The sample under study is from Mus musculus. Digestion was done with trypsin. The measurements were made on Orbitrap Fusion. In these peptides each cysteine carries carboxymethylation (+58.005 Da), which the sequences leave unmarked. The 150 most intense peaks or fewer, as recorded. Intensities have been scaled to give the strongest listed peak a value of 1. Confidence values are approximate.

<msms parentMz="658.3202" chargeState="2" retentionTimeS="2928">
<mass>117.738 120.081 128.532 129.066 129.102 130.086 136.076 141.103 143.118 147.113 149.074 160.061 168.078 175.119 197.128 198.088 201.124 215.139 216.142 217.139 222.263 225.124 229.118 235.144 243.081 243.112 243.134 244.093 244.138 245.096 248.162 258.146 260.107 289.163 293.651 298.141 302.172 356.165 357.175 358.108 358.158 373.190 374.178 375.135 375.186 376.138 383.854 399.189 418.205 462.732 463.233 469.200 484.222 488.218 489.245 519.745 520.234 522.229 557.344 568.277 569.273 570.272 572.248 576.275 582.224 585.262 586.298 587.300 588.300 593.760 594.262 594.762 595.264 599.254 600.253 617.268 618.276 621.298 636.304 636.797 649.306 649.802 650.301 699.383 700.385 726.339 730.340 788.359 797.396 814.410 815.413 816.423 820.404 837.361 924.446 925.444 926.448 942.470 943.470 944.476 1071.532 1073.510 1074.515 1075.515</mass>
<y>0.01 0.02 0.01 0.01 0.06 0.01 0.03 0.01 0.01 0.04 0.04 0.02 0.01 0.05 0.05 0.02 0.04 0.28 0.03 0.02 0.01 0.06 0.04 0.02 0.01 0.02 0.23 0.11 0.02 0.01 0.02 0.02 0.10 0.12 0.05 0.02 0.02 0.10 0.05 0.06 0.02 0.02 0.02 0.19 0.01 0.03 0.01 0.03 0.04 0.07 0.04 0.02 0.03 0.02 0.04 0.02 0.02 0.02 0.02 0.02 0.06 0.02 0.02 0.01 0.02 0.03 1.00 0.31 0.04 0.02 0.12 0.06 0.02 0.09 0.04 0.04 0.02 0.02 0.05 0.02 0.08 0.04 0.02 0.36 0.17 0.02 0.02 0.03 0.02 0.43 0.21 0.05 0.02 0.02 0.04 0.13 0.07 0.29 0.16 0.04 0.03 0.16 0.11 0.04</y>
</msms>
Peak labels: 586.298 (y5); 814.410 (y7); 699.383 (y6); 587.300 (y5 M+1); 942.470 (y8); 215.139 (a2); 243.134 (b2); 815.413 (y7 M+1); 375.135 (int(MQD)); 700.385 (y6 M+1); 943.470 (y8 M+1); 1073.510 (y9); 925.444 (y8-NH3); 289.163 (y2); 1074.515 (y9 M+1); 244.093 (int(QD)); 260.107 (int(MQ)); 356.165 (b3-H2O); 599.254 (b5-H2O); 649.306 (prec-H2O²⁺); 926.448 (y8-NH3 M+1); 462.732 (y8-H2O²⁺); 225.124 (b2-H2O); 569.273 (y5-NH3); 293.651 (y5²⁺); 175.119 (y1); 816.423 (y7 M+2); 201.124 (int(DL-CO)); 489.245 (y4); 649.802 (prec-H2O²⁺ M+1); 1075.515 (y9 M+2); 617.268 (b5); 588.300 (y5 M+2); 944.476 (y8 M+2); 229.118 (int(DL)); 600.253 (b5-H2O M+1); 418.205 (y3); 463.233 (y8-H2O²⁺ M+1); 924.446 (y8-H2O); 216.142 (a2 M+1); 399.189 (y7-NH3²⁺); 484.222 (b4-H2O); 376.138 (int(MQD) M+1); 797.396 (y7-NH3); 570.272 (y5-NH3 M+1); 488.218 (int(LMQD)); 244.138 (b2 M+1); 373.190 (int(LMQ)); 650.301 (prec-H2O²⁺ M+2); 730.340 (b6); 568.277 (y5-H2O); 618.276 (b5 M+1); 374.178 (b3); 298.141 (int(PAE)); 245.096 (int(QD) M+1)
Candidates, best first:
  ELMQDLPAENR - 0.99
Elemental formula: C54H90N16O20S | Intensity explained: 82% | Cleavages seen: 9 of 10 | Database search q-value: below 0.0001 | Protein: Rho GTPase-activating protein 45 (Arhgap45, Q3TBD2) | Residues: 890-900 | Measured neutral mass: 1314.626 Da | Order not shown by the fragments: E1-L2